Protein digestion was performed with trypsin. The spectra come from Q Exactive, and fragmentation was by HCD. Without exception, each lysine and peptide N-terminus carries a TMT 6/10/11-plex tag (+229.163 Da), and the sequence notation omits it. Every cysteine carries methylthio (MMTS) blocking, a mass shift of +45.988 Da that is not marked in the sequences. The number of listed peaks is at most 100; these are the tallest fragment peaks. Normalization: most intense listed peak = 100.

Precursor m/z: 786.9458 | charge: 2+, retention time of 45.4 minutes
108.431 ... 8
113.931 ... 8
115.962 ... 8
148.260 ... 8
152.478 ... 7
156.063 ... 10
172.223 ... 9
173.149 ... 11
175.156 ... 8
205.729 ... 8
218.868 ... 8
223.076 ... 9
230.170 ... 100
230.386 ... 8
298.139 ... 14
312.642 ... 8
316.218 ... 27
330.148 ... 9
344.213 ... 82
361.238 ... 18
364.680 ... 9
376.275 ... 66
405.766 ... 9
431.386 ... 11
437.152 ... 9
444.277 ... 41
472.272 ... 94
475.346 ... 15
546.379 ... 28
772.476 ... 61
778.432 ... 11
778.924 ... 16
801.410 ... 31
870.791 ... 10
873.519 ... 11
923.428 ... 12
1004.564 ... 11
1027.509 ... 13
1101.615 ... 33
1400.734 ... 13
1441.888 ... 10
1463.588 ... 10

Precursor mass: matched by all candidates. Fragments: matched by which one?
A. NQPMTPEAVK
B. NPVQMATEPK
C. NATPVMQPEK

A, which is NQPMTPEAVK.

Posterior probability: 0.99
Ions assigned: 230.17 (cleaved tag), 298.14 (PEA internal), 316.22 (a(1)), 330.15 (PMT internal), 344.21 (b(1)), 376.28 (y(1)), 444.28 (a(2)), 472.27 (b(2)), 475.35 (y(2)), 546.38 (y(3)), 772.48 (y(5)), 778.43 (parent-NH3^2+), 801.41 (b(5)), 873.52 (y(6)), 1004.56 (y(7)), 1027.51 (b(7)), 1101.62 (y(8))